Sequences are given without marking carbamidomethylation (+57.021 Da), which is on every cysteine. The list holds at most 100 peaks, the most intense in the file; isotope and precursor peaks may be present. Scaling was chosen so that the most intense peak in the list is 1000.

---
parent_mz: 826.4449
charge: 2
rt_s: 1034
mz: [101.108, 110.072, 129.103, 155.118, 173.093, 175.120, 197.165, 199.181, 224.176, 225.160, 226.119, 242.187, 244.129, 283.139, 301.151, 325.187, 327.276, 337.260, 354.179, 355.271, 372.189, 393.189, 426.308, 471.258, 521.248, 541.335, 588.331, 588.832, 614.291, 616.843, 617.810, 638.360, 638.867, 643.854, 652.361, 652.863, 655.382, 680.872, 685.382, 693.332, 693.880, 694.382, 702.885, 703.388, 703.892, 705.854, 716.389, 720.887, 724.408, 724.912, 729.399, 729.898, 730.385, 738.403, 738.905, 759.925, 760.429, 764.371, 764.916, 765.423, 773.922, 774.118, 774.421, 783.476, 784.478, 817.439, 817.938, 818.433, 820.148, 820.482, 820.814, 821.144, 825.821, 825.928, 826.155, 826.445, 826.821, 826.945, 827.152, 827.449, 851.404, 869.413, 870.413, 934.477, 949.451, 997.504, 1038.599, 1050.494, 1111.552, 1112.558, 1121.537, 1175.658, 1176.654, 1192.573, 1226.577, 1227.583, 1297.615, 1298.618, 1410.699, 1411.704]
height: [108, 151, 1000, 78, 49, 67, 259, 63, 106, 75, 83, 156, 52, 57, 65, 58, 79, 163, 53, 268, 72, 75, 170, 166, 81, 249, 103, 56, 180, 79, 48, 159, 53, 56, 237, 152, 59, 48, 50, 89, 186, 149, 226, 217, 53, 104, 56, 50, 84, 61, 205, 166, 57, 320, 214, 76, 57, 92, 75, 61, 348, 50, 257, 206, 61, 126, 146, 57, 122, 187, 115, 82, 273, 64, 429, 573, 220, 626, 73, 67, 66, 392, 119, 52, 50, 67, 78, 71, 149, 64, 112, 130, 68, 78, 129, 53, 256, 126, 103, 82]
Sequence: KLIADNKPSAHGATAAS (99%)
PTMs: none
Formula: C70H118N22O24
Share of listed intensity explained: 65%
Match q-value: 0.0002
Stretches of unproven order: K1-L2, P8-A10
Annotation: [(101.108, "a1"), (110.072, "imm(H)"), (173.093, "internal AT"), (224.176, "b2-18"), (225.160, "b2-17"), (226.119, "internal ATA-18"), (242.187, "b2"), (244.129, "internal ATA"), (301.151, "internal GATA"), (327.276, "a3"), (337.260, "b3-18"), (355.271, "b3"), (393.189, "internal PSAH"), (426.308, "b4"), (521.248, "internal PSAHGA"), (541.335, "b5"), (588.331, "b11^2+"), (588.832, "b11^2+ iso1"), (614.291, "y7"), (616.843, "b12^2+"), (652.361, "b13^2+"), (652.863, "b13^2+ iso1"), (655.382, "b6"), (693.880, "b14-18^2+"), (694.382, "b14-18^2+ iso1"), (702.885, "b14^2+"), (703.388, "b14^2+ iso1"), (703.892, "b14^2+ iso2"), (705.854, "y15^2+"), (729.399, "b15-18^2+"), (729.898, "b15-18^2+ iso1"), (738.403, "b15^2+"), (738.905, "b15^2+ iso1"), (764.916, "b16-18^2+"), (765.423, "b16-18^2+ iso1"), (773.922, "b16^2+"), (774.421, "b16^2+ iso1"), (783.476, "b7"), (784.478, "b7 iso1"), (817.439, "p-18^2+"), (817.938, "p-17^2+"), (818.433, "p-17^2+ iso1"), (826.445, "p^2+"), (826.945, "p^2+ iso1"), (827.449, "p^2+ iso2"), (851.404, "y10-18"), (869.413, "y10"), (870.413, "y10 iso1"), (997.504, "y11"), (1038.599, "b10"), (1111.552, "y12"), (1112.558, "y12 iso1"), (1175.658, "b11"), (1176.654, "b11 iso1"), (1226.577, "y13"), (1227.583, "y13 iso1"), (1297.615, "y14"), (1298.618, "y14 iso1"), (1410.699, "y15"), (1411.704, "y15 iso1")]

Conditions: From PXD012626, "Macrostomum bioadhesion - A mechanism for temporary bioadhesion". The specimen is from Macrostomum lignano. The sample: strain: DV1; material: tail tissue; extract: deglycosylated. The proteins underwent Lys-N digestion. Recorded with HCD fragmentation (instrument: Q Exactive).